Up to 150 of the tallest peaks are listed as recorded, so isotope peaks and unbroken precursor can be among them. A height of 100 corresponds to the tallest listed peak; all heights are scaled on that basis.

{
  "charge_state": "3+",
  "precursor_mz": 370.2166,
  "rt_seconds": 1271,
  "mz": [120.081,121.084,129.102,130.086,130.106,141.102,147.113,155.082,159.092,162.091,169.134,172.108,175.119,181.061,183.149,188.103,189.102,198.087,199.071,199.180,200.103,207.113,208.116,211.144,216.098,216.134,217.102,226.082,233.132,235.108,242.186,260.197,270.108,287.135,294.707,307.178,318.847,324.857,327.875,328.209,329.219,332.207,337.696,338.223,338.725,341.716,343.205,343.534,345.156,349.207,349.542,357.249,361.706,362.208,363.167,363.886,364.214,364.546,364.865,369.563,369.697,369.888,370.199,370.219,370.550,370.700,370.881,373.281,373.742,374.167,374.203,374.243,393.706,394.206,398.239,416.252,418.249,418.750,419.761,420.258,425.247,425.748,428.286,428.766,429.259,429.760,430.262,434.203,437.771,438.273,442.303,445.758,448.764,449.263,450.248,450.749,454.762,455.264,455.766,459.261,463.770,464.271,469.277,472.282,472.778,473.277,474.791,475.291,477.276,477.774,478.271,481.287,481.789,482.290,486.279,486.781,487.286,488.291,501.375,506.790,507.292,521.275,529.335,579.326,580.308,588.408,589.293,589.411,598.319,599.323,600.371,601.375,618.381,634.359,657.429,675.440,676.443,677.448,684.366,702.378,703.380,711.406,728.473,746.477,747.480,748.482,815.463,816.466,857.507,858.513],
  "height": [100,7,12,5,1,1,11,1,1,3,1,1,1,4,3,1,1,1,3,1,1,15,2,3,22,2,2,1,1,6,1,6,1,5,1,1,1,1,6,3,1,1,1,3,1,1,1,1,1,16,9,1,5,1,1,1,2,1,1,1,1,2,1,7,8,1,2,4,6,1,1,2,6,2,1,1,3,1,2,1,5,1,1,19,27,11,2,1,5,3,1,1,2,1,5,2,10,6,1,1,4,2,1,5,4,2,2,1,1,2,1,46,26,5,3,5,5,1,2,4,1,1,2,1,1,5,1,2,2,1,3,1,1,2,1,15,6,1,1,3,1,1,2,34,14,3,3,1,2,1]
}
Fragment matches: 147.113: y1, 260.197: y2, 373.281: y3, 501.375: y4, 588.408: y5, 294.707: y5^2, 675.440: y6, 338.223: y6^2, 746.477: y7, 373.742: y7^2, 437.771: y8^2, 481.287: y9^2, 235.108: b2, 363.167: b3, 434.203: b4, 129.102: y1-H2O, 130.086: y1-NH3, 242.186: y2-H2O, 657.429: y6-H2O, 329.219: y6-H2O^2, 728.473: y7-H2O, 857.507: y8-NH3, 428.766: y8-H2O^2, 429.259: y8-NH3^2, 472.282: y9-H2O^2, 472.778: y9-NH3^2, 345.156: b3-H2O, 207.113: a2, 364.214: prec-H2O^3, 370.219: prec^3, 172.108: QA-CO internal, 188.103: SQ-CO internal, 198.087: SQ-H2O internal, 200.103: QA internal, 216.098: SQ internal, 216.134: SK internal, 287.135: SQA internal, 374.167: SQAS internal, 374.203: ASSK internal, 416.252: SSKI internal, 442.303: SKIL internal, 120.081: Imm-F, 121.084: Imm-F M+1, 130.106: y1-H2O M+1, 208.116: a2 M+1, 217.102: SQ internal M+1, 338.725: y6^2 M+1, 364.546: prec-H2O^3 M+1, 370.550: prec^3 M+1, 370.881: prec^3 M+2, 374.243: y7^2 M+1, 429.760: y8-NH3^2 M+1, 430.262: y8-NH3^2 M+2, 438.273: y8^2 M+1, 473.277: y9-NH3^2 M+1, 481.789: y9^2 M+1, 482.290: y9^2 M+2, 589.411: y5 M+1, 676.443: y6 M+1, 677.448: y6 M+2, 747.480: y7 M+1, 748.482: y7 M+2, 858.513: y8-NH3 M+1
Hits: {"FSQASSKILK": "secure, 99%"}
Monoisotopic mass: 1107.6288 Da
Error: -0.8 ppm
Matched intensity: 72%
Bond coverage: 9 of 9
Neutral mass: 1107.628 Da
Order not shown by the fragments: none

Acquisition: Conditions of this sample: run type: standard. Fragmentation: HCD. Sample: chemically synthesised peptides.